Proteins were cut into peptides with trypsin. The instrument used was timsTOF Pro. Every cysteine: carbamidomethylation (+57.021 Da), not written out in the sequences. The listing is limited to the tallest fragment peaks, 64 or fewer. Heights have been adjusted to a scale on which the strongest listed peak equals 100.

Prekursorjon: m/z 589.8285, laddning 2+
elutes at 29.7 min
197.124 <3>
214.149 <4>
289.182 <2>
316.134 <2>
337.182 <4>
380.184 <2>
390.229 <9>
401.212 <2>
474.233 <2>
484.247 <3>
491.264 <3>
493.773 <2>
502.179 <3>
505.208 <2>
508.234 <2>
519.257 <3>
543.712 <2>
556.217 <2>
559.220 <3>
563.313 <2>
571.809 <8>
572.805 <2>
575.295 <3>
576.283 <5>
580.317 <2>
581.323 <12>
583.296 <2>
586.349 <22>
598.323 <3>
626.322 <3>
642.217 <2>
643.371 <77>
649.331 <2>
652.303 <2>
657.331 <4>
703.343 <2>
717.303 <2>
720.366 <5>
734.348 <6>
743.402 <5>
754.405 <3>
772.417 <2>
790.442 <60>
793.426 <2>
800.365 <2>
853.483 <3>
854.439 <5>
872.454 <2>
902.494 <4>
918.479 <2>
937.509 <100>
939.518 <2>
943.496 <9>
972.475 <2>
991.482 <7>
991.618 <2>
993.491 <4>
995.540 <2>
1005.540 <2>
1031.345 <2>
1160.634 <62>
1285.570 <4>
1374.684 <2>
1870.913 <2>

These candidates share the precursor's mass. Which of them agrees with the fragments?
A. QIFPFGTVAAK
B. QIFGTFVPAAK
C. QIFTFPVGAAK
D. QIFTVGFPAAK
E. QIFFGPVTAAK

E
The number of matched b and y ions is 3 for A, 4 for B, 3 for C, 4 for D and 6 for E.

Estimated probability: 0.99
Ions assigned: 214.149 a2, 289.182 y3, 390.229 y4, 401.212 FGPV internal, 519.257 b4-NH3, 575.295 b5-H2O, 576.283 b5-NH3, 581.323 prec-NH3++, 586.349 y6, 643.371 y7, 772.417 y8-H2O, 790.442 y8, 872.454 b8-H2O, 937.509 y9, 943.496 b9-H2O